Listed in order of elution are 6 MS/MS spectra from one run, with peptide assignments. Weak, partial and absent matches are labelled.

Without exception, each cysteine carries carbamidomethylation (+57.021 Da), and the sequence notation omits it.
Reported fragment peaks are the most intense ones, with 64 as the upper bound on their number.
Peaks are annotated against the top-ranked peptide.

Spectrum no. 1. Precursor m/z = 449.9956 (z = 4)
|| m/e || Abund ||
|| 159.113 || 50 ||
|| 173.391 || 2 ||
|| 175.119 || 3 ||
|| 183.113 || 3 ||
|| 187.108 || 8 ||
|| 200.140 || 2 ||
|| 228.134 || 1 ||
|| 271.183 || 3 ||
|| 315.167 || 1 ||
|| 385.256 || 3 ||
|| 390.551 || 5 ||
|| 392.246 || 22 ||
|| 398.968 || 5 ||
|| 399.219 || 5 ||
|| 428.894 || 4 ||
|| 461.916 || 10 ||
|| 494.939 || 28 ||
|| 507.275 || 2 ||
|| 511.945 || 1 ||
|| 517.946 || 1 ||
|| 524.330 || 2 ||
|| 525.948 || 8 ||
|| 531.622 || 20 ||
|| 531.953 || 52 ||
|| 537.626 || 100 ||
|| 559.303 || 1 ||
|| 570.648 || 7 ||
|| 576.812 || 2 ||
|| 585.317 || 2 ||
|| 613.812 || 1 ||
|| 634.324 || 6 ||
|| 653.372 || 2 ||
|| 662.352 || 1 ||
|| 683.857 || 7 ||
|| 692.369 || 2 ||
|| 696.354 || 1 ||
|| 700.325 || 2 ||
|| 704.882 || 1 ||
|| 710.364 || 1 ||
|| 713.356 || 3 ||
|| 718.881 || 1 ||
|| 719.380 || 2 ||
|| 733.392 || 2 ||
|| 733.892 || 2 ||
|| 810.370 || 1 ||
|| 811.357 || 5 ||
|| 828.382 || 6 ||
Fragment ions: 537.626 (y(13)+++) | 159.113 (a(2)+) | 494.939 (y(12)+++) | 392.246 (y(6)++) | 461.916 (y(11)+++) | 187.108 (b(2)+) | 570.648 (y(14)+++) | 683.857 (y(11)-NH3++) | 634.324 (y(10)-NH3++) | 390.551 (y(9)+++) | 428.894 (y(10)+++) | 385.256 (y(3)+) | 175.119 (y(1)+) | 271.183 (y(4)++) | 200.140 (int. VQ-CO) | 576.812 (y(9)-NH3++) | 524.330 (y(4)-NH3+) | 692.369 (y(11)++) | 507.275 (y(8)++) | 733.892 (y(12)-NH3++ M+1) | 733.392 (y(12)-NH3++) | 653.372 (y(5)-NH3+) | 228.134 (int. VQ) | 315.167 (b(3)+)
Plausible peptides:
  SVQVVDRDDLERPLR | 0.99
Theoretical neutral mass: 1795.9541 Da; Share of listed intensity explained: 68%; Bond coverage: 11 of 14; Protein match: Polyketide cyclase / dehydrase and lipid transport (FEAC_02840, A0A0D8FYV1); Taxon: Ferrimicrobium acidiphilum

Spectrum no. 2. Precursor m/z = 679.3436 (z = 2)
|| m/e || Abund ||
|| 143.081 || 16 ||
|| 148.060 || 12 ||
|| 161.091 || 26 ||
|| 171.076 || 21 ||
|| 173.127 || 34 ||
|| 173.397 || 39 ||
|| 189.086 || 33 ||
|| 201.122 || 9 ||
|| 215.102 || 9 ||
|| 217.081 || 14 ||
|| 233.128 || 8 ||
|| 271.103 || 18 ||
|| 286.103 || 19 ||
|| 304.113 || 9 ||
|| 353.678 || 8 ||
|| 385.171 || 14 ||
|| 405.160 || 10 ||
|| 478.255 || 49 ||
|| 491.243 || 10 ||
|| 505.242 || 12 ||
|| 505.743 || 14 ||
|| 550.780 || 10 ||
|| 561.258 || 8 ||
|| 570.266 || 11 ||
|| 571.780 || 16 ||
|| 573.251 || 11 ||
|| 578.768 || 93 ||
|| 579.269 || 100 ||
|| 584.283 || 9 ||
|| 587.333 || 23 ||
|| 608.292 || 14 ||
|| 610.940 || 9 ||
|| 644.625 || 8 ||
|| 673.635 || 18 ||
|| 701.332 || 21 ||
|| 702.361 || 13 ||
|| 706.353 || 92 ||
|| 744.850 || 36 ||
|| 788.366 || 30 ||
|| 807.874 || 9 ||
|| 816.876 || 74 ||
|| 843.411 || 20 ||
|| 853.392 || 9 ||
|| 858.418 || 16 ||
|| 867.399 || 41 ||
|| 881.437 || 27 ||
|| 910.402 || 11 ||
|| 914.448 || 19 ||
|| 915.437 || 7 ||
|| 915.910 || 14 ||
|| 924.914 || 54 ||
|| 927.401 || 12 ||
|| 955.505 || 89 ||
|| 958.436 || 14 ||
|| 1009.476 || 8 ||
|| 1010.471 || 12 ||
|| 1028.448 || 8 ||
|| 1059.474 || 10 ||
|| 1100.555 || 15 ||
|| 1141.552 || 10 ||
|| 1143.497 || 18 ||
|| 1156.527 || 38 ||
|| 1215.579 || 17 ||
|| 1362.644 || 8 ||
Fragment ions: 955.505 (y(9)+) | 478.255 (y(9)++) | 587.333 (y(5)+) | 385.171 (b(4)-H2O+) | 702.361 (y(6)+) | 215.102 (b(2)+)
Plausible peptides:
  VDSTPGVDPIAMR | 0.90
Theoretical neutral mass: 1356.6708 Da; Share of listed intensity explained: 13%; Bond coverage: 4 of 12; Protein match: Helicase IV (helD, A0A0D8FYP0); Taxon: Ferrimicrobium acidiphilum

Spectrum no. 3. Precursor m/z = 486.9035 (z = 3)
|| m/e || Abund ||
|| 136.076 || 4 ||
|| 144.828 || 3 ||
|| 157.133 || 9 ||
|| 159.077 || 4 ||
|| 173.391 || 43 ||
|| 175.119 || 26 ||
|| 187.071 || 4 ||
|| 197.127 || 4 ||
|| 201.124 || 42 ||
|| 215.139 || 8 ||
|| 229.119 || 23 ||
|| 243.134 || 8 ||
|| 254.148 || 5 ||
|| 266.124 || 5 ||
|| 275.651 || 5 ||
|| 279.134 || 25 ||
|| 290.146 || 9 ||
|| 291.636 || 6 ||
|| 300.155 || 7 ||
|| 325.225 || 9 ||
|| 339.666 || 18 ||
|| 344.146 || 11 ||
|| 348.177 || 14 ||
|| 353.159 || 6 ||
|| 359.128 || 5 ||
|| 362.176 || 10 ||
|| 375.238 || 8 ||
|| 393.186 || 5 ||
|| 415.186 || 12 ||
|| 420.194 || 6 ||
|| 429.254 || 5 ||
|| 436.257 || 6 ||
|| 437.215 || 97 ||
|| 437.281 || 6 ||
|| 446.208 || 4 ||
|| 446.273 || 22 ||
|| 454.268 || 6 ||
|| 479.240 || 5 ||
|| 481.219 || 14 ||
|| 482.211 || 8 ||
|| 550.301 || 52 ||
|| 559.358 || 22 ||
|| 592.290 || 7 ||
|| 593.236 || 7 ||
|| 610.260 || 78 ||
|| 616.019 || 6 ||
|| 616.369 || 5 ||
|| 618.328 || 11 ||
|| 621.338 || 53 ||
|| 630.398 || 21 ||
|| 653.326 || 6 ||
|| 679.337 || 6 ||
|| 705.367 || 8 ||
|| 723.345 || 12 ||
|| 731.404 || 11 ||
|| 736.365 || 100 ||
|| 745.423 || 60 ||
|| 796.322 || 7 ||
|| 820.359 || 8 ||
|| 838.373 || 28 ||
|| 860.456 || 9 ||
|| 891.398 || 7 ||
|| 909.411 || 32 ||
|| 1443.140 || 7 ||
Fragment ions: 736.365 (y(6)+) | 437.215 (y(3)+) | 610.260 (b(6)+) | 621.338 (y(5)+) | 550.301 (y(4)+) | 201.124 (int. ID-CO) | 909.411 (b(9)+) | 838.373 (b(8)+) | 175.119 (y(1)+) | 229.119 (int. ID) | 481.219 (b(5)+) | 723.345 (b(7)+) | 362.176 (b(7)++) | 290.146 (y(2)+) | 243.134 (int. EI) | 820.359 (b(8)-H2O+) | 215.139 (int. EI-CO) | 300.155 (int. IDA) | 593.236 (b(6)-NH3+) | 891.398 (b(9)-H2O+) | 420.194 (y(3)-NH3+) | 353.159 (b(4)+) | 275.651 (y(4)++) | 266.124 (b(3)+) | 446.208 (b(9)-H2O++) | 159.077 (int. DA-CO) | 187.071 (int. DA)
Plausible peptides:
  GAHSQEIDALFDR | 0.99
Theoretical neutral mass: 1457.6899 Da; Share of listed intensity explained: 61%; Bond coverage: 10 of 12; Protein match: Putative glycosyltransferase EpsE (epsE2, A0A0D8FY87); Taxon: Ferrimicrobium acidiphilum

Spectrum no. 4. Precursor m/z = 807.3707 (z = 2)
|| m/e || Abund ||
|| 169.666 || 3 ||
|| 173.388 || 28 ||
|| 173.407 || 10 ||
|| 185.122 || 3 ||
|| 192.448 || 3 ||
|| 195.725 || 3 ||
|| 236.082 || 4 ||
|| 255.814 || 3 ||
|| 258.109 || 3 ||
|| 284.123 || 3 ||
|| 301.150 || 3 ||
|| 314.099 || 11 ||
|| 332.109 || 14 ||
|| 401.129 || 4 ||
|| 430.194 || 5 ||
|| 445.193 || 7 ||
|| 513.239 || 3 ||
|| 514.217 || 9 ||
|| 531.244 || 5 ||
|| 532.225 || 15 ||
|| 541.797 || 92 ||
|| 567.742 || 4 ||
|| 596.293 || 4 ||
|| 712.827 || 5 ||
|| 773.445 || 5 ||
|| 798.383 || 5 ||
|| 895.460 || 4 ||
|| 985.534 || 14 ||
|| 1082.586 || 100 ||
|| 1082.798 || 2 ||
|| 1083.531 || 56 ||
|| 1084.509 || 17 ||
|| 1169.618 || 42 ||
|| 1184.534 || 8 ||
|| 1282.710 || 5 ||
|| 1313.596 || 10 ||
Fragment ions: 1313.596 (y(11)+) | 514.217 (b(5)-NH3+) | 1184.534 (y(10)+) | 531.244 (b(5)+) | 712.827 (y(12)-NH3++) | 430.194 (b(4)+) | 301.150 (b(3)+) | 284.123 (b(3)-NH3+) | 513.239 (b(5)-H2O+)
Plausible peptides:
  ATQETPSFDFDDLK | 0.60

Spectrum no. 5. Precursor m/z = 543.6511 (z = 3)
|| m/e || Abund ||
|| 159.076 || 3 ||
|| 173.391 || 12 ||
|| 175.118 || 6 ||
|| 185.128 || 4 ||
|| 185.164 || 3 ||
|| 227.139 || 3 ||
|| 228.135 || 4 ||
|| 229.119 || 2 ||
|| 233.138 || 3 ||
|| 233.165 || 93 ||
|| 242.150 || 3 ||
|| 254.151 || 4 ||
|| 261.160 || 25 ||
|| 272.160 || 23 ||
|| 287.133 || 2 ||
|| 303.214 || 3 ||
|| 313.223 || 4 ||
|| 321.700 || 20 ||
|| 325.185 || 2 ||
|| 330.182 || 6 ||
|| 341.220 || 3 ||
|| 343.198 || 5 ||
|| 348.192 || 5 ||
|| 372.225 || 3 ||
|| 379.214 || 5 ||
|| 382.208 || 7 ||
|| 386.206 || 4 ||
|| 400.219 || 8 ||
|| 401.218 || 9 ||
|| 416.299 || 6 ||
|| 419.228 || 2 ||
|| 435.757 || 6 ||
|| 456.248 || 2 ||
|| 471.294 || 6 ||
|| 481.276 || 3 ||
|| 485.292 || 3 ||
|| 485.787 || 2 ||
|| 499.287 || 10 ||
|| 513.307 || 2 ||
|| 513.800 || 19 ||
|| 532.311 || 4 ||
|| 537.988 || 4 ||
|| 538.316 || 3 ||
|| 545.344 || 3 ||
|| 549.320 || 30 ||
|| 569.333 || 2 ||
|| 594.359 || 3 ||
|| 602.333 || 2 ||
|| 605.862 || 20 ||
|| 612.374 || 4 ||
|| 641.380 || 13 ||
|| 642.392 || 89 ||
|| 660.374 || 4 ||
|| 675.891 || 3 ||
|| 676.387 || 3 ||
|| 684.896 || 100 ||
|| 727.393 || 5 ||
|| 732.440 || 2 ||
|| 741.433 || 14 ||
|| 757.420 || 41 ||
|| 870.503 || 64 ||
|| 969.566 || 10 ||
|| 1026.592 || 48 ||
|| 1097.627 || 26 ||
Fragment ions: 684.896 (y(13)++) | 233.165 (a(2)+) | 642.392 (y(5)+) | 870.503 (y(7)+) | 1026.592 (y(9)+) | 757.420 (y(6)+) | 549.320 (y(10)++) | 1097.627 (y(10)+) | 261.160 (b(2)+) | 272.160 (int. LSA) | 321.700 (y(5)++) | 605.862 (y(11)++) | 513.800 (y(9)++) | 741.433 (y(14)++) | 641.380 (y(12)++) | 969.566 (y(8)+) | 401.218 (b(4)-H2O+) | 330.182 (b(3)-H2O+) | 416.299 (y(3)+) | 175.118 (y(1)+) | 435.757 (y(7)++) | 343.198 (int. SALA) | 348.192 (b(3)+) | 379.214 (y(6)++) | 254.151 (int. LSA-H2O) | 228.135 (int. AGV) | 532.311 (b(5)+) | 185.128 (int. AL) | 660.374 (b(7)+) | 676.387 (y(13)-NH3++) | 675.891 (y(13)-H2O++) | 341.220 (int. LAGV) | 159.076 (int. SA) | 242.150 (int. LAG) | 545.344 (y(4)+) | 485.292 (y(8)++) | 303.214 (y(2)+) | 419.228 (b(4)+) | 732.440 (y(14)-H2O++) | 229.119 (int. LD)
Plausible peptides:
  FLSALAGVLDPEIKR | 0.99
Theoretical neutral mass: 1627.9297 Da; Share of listed intensity explained: 88%; Bond coverage: 14 of 14; Protein match: GMP synthase [glutamine-hydrolyzing] (guaA, A0A0D8FXT2); Taxon: Ferrimicrobium acidiphilum

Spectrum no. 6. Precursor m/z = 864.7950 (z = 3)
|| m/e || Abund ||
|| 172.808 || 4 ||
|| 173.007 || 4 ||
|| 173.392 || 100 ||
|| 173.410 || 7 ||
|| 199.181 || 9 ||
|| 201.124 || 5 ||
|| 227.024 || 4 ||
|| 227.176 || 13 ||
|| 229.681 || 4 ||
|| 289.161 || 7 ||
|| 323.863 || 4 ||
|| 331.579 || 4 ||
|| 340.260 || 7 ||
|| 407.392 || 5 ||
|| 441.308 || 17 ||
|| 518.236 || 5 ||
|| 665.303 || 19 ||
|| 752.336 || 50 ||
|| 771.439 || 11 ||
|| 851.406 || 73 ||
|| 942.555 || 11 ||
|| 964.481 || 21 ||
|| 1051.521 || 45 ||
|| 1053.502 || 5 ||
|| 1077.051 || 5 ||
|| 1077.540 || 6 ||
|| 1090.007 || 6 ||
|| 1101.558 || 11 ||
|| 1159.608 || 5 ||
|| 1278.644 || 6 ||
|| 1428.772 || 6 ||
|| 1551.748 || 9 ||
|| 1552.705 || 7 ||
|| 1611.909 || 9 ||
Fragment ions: 851.406 (y(7)+) | 752.336 (y(6)+) | 1051.521 (y(9)+) | 964.481 (y(8)+) | 665.303 (y(5)+) | 441.308 (b(4)+) | 227.176 (b(2)+) | 942.555 (b(9)+) | 199.181 (a(2)+) | 1551.748 (y(14)+) | 289.161 (y(2)+) | 340.260 (b(3)+) | 1428.772 (b(14)+) | 1278.644 (y(11)+) | 518.236 (y(4)+) | 201.124 (int. LS)
Plausible peptides:
  LILTPVSAFVGSENLSIVSFNDNR | 0.99
Theoretical neutral mass: 2591.3595 Da; Share of listed intensity explained: 60%; Bond coverage: 14 of 23; Protein match: phospholipase D (cls, A0A0D8FXW0); Taxon: Ferrimicrobium acidiphilum

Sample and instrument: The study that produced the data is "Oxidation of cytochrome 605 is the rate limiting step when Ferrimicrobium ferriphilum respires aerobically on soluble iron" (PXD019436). Sample: Ferrimicrobium acidiphilum DSM 19497. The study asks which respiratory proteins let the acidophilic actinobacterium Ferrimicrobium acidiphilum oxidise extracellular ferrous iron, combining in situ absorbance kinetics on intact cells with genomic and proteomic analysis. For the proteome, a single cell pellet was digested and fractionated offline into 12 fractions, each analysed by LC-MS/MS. The sample: run type: fraction series; strain: DSM 19497; material: cells; fraction: basic reverse phase fraction 06. Digest: trypsin. Fragmentation was carried out by HCD, with Orbitrap Fusion as the instrument.